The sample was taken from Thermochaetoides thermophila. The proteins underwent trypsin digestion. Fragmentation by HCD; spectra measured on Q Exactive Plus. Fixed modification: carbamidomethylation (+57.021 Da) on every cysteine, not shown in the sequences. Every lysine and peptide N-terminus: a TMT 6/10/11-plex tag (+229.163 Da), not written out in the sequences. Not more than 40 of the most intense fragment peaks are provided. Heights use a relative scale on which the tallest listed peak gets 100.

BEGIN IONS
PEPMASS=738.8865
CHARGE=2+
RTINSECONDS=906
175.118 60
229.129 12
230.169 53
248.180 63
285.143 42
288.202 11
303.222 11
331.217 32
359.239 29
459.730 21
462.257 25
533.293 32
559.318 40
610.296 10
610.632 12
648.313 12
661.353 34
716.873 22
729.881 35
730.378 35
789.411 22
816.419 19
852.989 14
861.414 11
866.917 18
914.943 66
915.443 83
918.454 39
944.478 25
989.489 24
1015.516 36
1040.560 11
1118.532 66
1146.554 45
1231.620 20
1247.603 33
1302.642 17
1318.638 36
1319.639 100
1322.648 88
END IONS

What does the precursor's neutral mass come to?
Taking the proton mass 1.00728 off the m/z and then multiplying by 2 gives 1475.758 Da.

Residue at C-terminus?
Arginine (R)

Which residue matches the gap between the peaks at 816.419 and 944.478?
The interval measures 128.059 and matches glutamine (Q), residue mass 128.059.

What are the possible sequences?
TMAQQEAELAR, very high

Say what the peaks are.
175.12 is y1, 229.13 is y2-NH3, 230.17 is tag ion, 303.22 is a1, 331.22 is b1, 359.24 is y3, 462.26 is b2, 533.29 is b3, 559.32 is y5, 661.35 is b4, 729.88 is prec-H2O 2+, 730.38 is prec-NH3 2+, 789.41 is b5, 816.42 is y7, 918.45 is b6, 944.48 is y8, 989.49 is b7, 1015.52 is y9, 1118.53 is b8, 1146.55 is y10, 1231.62 is b9, 1302.64 is b10

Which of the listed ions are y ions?
y1, y3, y5, y7, y8, y9 and y10.